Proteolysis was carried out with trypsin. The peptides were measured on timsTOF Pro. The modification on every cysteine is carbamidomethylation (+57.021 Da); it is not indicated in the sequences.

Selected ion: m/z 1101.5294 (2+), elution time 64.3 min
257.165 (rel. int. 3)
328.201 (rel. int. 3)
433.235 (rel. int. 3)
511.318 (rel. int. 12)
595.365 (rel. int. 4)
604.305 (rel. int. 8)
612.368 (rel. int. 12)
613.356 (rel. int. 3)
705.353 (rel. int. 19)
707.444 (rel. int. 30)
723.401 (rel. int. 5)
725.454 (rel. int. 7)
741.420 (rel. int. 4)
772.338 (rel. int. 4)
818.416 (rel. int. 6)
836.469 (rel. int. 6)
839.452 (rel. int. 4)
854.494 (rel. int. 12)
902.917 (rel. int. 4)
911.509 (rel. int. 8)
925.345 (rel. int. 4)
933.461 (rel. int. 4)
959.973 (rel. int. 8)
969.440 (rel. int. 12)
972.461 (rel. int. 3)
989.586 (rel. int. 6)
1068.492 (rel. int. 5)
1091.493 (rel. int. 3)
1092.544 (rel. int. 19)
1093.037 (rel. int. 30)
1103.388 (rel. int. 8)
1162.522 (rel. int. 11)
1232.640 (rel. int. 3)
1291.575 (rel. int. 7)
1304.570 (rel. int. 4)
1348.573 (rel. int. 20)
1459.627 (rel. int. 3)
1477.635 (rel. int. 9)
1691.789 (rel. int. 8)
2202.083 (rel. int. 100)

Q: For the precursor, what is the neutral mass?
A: Evaluating 2 × (m/z − 1.00728) gives 2201.044 Da.

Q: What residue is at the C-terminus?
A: K = lysine.

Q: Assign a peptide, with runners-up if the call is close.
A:
* NVALLTIEGENDDITGNGQTK (confident)

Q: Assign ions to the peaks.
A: {"a3": 257.165, "y4": 433.235, "b5": 511.318, "y6": 604.305, "b6": 612.368, "y7": 705.353, "b7-H2O": 707.444, "b7": 725.454, "b8": 854.494, "y17^2+": 902.917, "b9": 911.509, "y9": 933.461, "precursor-H2O^2+": 1092.544, "precursor-NH3^2+": 1093.037, "y11": 1162.522, "y12": 1291.575, "y13": 1348.573, "y14-H2O": 1459.627, "y14": 1477.635, "y16": 1691.789, "precursor": 2202.083}

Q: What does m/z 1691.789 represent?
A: What appears at m/z 1691.789 is y16, namely the last 16 residues (TIEGENDDITGNGQTK), charge 1+.

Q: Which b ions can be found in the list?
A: b5, b6, b7, b8 and b9.